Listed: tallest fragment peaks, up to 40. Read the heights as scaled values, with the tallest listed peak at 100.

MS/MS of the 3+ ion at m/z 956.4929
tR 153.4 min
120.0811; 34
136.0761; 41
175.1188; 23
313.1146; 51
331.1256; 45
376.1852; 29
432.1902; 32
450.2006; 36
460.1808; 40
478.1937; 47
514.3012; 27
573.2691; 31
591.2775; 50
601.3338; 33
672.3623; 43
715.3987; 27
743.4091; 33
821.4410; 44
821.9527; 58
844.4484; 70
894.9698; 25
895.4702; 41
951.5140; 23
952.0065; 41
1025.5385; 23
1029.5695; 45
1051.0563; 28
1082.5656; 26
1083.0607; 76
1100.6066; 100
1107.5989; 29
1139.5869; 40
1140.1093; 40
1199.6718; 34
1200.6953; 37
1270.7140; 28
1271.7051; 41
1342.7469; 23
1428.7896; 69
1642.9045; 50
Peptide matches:
1) ESNFLIDFLM(ox)GGVSAAVAK(cam)TAASPIER 0.90
PTMs: oxidation on M10 and carbamidomethylation on K19 | Theoretical neutral mass: 2866.4535 Da | Precursor error: +1.2 ppm | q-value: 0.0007 | Protein: ADP,ATP carrier protein 2 (PET9, P18239) | Position in protein: 20-46 | Measured neutral mass: 2866.457 Da | Stretches of unproven order: E1-N3, D7-F8, G11-V13, S14-A15, P24-E26
What each peak is:
120.0811; 34 (immonium F)
136.0761; 41 (?)
175.1188; 23 (y(1))
313.1146; 51 (b(3)-H2O)
331.1256; 45 (b(3))
376.1852; 29 (IDF internal)
432.1902; 32 (?)
450.2006; 36 (a(4))
460.1808; 40 (b(4)-H2O)
478.1937; 47 (b(4))
514.3012; 27 (y(4))
573.2691; 31 (b(5)-H2O)
591.2775; 50 (b(5))
601.3338; 33 (y(5))
672.3623; 43 (y(6))
715.3987; 27 (?)
743.4091; 33 (y(7))
821.4410; 44 (y(17)^2)
821.9527; 58 (?)
844.4484; 70 (y(8))
894.9698; 25 (y(18)^2)
895.4702; 41 (y(18)^2 M+1)
951.5140; 23 (y(19)^2)
952.0065; 41 (?)
1025.5385; 23 (?)
1029.5695; 45 (y(9))
1051.0563; 28 (?)
1082.5656; 26 (y(21)^2)
1083.0607; 76 (?)
1100.6066; 100 (y(10))
1107.5989; 29 (?)
1139.5869; 40 (?)
1140.1093; 40 (?)
1199.6718; 34 (y(11))
1200.6953; 37 (?)
1270.7140; 28 (y(12))
1271.7051; 41 (?)
1342.7469; 23 (?)
1428.7896; 69 (y(14))
1642.9045; 50 (?)

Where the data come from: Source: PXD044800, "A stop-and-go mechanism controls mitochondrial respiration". Source species: Saccharomyces cerevisiae. Sample details: material: mitochondria. The proteins underwent trypsin digestion. Which instrument? Orbitrap Exploris 480.